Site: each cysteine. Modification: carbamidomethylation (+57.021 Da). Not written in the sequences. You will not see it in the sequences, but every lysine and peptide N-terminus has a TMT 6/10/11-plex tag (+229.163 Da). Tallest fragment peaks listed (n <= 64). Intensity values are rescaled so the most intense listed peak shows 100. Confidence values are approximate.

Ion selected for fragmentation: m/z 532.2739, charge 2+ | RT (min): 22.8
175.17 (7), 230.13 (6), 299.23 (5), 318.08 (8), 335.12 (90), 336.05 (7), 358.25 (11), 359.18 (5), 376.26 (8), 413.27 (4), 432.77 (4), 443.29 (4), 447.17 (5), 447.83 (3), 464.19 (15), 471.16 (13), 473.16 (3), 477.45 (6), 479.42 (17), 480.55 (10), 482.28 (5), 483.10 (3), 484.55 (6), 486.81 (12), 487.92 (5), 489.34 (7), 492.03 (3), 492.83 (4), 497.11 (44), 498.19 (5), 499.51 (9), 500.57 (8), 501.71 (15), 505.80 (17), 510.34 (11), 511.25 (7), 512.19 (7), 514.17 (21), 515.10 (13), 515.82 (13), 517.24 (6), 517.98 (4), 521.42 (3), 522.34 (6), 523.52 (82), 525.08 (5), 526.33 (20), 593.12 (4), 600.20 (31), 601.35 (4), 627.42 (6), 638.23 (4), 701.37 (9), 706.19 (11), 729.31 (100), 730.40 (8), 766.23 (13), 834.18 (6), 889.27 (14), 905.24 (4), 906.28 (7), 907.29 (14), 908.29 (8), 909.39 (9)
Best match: QMTDSPR
How sure: tentative, 40%
Observed mass: 1062.533 Da
Peak labels:
* 175.17 = y1
* 358.25 = b1
* 471.16 = b2-H2O
* 489.34 = b2
* 523.52 = precursor-H2O^2+
* 706.19 = y6
* 889.27 = b6

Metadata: Taxonomy: Mus musculus. Proteins were subjected to digestion with trypsin. Fragmentation mode: CID. Fragments were measured at unit resolution, so match them within 0.5 m/z.